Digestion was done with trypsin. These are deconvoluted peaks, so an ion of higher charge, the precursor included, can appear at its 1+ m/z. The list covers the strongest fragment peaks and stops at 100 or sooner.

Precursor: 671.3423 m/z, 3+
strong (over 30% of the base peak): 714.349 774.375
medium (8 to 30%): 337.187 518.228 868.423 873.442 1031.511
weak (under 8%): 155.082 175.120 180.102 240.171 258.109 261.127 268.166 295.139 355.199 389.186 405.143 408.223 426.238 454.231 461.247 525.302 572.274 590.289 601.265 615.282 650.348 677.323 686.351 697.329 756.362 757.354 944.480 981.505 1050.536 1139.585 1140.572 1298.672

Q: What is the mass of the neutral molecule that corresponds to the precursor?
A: The expression (m/z − 1.00728) × 3 evaluates to 2011.005 Da.

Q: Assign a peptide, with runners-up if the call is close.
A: LM[+15.9949]QEPVPGISAVPSETNAR [99%]

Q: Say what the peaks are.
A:
155.082,internal-PG
175.120,y1
258.109,internal-QE
261.127,b2
268.166,internal-PGI
355.199,internal-PGIS
389.186,b3
405.143,internal-M[+15.9949]QE
426.238,internal-PGISA
454.231,b4-CH4SO
461.247,y4
518.228,b4
525.302,internal-PGISAV
572.274,y5-H2O
590.289,y5
615.282,b5
650.348,b6-CH4SO
677.323,y6
686.351,a6
697.329,b6-NH3
714.349,b6
756.362,y7-H2O
757.354,y7-NH3
774.375,y7
868.423,b8
873.442,y8
944.480,y9
981.505,b9
1031.511,y10
1050.536,b10-H2O
1139.585,b11
1298.672,y13

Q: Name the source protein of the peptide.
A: SFRICE_005406 (LOC118275175, A0A2H1W6K4, Spodoptera frugiperda), residues 15 to 33.

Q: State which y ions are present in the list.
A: y1, y4, y5, y6, y7, y8, y9, y10 and y13.

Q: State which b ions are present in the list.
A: b2, b3, b4, b5, b6, b8, b9 and b11.